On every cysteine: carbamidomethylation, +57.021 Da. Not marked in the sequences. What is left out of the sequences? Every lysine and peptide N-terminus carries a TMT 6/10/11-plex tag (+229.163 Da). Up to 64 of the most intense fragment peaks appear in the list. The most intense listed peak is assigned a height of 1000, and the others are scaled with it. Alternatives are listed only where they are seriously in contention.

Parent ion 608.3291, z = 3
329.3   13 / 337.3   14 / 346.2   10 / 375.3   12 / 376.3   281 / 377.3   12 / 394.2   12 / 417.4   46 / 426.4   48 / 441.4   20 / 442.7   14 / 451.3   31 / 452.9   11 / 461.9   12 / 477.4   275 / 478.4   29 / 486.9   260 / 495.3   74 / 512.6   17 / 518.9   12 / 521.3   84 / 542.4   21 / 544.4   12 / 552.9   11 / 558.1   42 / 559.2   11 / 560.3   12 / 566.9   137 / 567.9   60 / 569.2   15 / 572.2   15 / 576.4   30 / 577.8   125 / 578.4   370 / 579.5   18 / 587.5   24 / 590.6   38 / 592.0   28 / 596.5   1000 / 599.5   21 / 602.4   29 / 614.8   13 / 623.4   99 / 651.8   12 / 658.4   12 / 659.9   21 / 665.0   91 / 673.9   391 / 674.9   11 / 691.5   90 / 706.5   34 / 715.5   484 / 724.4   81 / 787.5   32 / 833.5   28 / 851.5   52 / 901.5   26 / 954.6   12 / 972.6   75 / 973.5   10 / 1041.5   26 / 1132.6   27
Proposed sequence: VSAGNENACLTTK
Estimated probability: 0.99
Elemental formula: C70[13C]8H133N19[15N]2O26S | Explained intensity: 61% | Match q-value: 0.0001 | From protein: Terminal uridylyltransferase 7 (TUT7, Q5VYS8) | Protein's organism: Homo sapiens | Precursor neutral mass: 1821.965 Da | Order not fixed by the main ion series: V1-E6
Interpreted peaks: 376.3 = y1, 477.4 = y2, 578.4 = y3, 691.5 = y4, 851.5 = y5, 426.4 = y5^2, 787.5 = b6, 901.5 = b7, 451.3 = b7^2, 972.6 = b8, 486.9 = b8^2, 1132.6 = b9, 566.9 = b9^2, 623.4 = b10^2, 673.9 = b11^2, 724.4 = b12^2, 833.5 = y5-18, 659.9 = y10-18^2, 665.0 = b11-18^2, 715.5 = b12-18^2, 602.4 = parent-18^3, 377.3 = y1 iso1, 478.4 = y2 iso1, 579.5 = y3 iso1, 973.5 = b8 iso1

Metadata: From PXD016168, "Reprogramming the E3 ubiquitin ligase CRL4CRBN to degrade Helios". The biological source of the sample is Homo sapiens. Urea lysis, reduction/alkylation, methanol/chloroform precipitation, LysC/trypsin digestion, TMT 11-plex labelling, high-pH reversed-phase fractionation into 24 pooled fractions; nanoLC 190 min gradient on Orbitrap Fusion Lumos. Sample conditions: run type: fraction series; strain: Jurkat; material: cells; health: T-cell acute lymphoblastic leukemia cell line; time: 4 hours; tmt channels: vehicle (DMSO) x3, ALV1 1 µM, ALV2 1 µM; fraction: 8. For digestion, trypsin was used. Fragmentation: CID; instrument: Orbitrap Fusion Lumos. MS2 resolution: low (0.5 m/z tolerance).